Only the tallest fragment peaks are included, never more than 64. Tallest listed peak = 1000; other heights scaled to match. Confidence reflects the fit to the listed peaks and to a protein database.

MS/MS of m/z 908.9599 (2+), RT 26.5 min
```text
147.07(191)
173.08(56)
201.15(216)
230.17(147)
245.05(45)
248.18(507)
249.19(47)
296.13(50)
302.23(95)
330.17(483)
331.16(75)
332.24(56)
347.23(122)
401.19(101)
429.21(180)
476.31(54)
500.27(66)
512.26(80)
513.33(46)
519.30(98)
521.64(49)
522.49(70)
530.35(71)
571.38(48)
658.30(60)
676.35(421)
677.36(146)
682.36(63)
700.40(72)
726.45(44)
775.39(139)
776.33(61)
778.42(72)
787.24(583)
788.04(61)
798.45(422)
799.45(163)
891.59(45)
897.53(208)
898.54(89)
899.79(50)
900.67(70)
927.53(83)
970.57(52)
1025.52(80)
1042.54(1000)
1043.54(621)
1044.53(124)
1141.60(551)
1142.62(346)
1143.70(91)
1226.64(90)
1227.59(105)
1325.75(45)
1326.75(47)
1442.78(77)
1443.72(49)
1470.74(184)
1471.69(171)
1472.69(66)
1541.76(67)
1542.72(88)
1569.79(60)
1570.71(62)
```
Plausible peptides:
  EDVRVTLNDVPCEVTK	very high, 99%
Share of listed intensity explained: 67%
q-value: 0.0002
Residues whose order the peaks leave open: E1-D2, V3-R4, V5-T6, L7-N8, P11-C12
Assigned peaks:
```text
147.07(191) y1
173.08(56) n/a
201.15(216) n/a
230.17(147) y2-H2O
245.05(45) b2
248.18(507) y2
249.19(47) n/a
296.13(50) n/a
302.23(95) n/a
330.17(483) y3-NH3
331.16(75) n/a
332.24(56) n/a
347.23(122) y3
401.19(101) n/a
429.21(180) n/a
476.31(54) y4
500.27(66) b4
512.26(80) n/a
513.33(46) n/a
519.30(98) n/a
521.64(49) n/a
522.49(70) n/a
530.35(71) n/a
571.38(48) a5
658.30(60) y6-H2O
676.35(421) y6
677.36(146) y6 M+1
682.36(63) b6-H2O
700.40(72) b6
726.45(44) n/a
775.39(139) y7
776.33(61) y7 M+1
778.42(72) n/a
787.24(583) y14 2+
788.04(61) n/a
798.45(422) n/a
799.45(163) n/a
891.59(45) n/a
897.53(208) n/a
898.54(89) n/a
899.79(50) n/a
900.67(70) n/a
927.53(83) b8
970.57(52) n/a
1025.52(80) b9-NH3
1042.54(1000) b9
1043.54(621) b9 M+1
1044.53(124) n/a
1141.60(551) b10
1142.62(346) b10 M+1
1143.70(91) n/a
1226.64(90) n/a
1227.59(105) n/a
1325.75(45) n/a
1326.75(47) n/a
1442.78(77) a13
1443.72(49) n/a
1470.74(184) b13
1471.69(171) b13 M+1
1472.69(66) n/a
1541.76(67) a14
1542.72(88) n/a
1569.79(60) b14
1570.71(62) b14 M+1
```

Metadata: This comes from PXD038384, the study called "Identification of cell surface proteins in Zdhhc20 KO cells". Species of origin: Mus musculus. ZDHHC20, a palmitoyl transferase found in an shRNA screen to promote the metastatic outgrowth of pancreatic cancer cells, was knocked out by CRISPR/Cas9 in mouse pancreatic cancer cells. The cell surface proteome of the knockout cells was compared with that of the parental cells. Sample details: material: pancreatic cancer cells; genotype: wild type (parental); extract: cell surface biotinylation enrichment. The proteins had been digested by trypsin. Instrument used: Orbitrap Fusion Lumos. Fragmentation used: HCD. Fragment m/z values are accurate only to about 0.5.